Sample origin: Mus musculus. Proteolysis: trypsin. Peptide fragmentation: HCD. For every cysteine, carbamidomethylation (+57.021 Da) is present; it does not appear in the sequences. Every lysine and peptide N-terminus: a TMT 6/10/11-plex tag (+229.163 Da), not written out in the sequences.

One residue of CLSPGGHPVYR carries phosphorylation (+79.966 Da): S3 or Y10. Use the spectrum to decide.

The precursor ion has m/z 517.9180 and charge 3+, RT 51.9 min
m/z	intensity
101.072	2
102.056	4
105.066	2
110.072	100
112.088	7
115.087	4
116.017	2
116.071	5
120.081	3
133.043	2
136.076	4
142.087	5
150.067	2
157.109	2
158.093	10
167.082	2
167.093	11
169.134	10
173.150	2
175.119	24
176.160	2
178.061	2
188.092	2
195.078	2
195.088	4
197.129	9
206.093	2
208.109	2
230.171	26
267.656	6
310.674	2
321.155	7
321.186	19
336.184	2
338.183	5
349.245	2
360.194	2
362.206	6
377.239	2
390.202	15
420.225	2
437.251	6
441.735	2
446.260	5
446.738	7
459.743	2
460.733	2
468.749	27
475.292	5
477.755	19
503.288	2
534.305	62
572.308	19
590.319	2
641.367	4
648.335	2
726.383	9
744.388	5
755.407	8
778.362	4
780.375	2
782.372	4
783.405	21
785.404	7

Ion evidence (y(4) 2+ at 267.656, y(4) at 534.305 and y(7) at 785.404) fits S3, not Y10. Localized to S3: CLS[Phospho]PGGHPVYR.

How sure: secure, 99%
Interpreted peaks: 110.072 is immonium H, 112.088 is immonium R-NH3, 133.043 is immonium C(cam), 136.076 is immonium Y, 157.109 is y(1)-H2O, 158.093 is y(1)-NH3, 167.093 is int. GH-CO, 169.134 is int. PV-CO, 175.119 is y(1), 195.088 is int. GH, 197.129 is int. PV, 230.171 is cleaved tag, 267.656 is y(4) 2+, 321.155 is y(2)-NH3, 336.184 is y(5) 2+, 338.183 is y(2), 360.194 is int. PVY, 362.206 is a(1), 390.202 is b(1), 420.225 is y(3)-NH3, 437.251 is y(3), 441.735 is y(8) 2+, 460.733 is b(7)-H3PO4 2+, 475.292 is a(2), 503.288 is b(2), 534.305 is y(4), 572.308 is b(3)-H3PO4, 726.383 is b(5)-H3PO4, 783.405 is b(6)-H3PO4, 785.404 is y(7)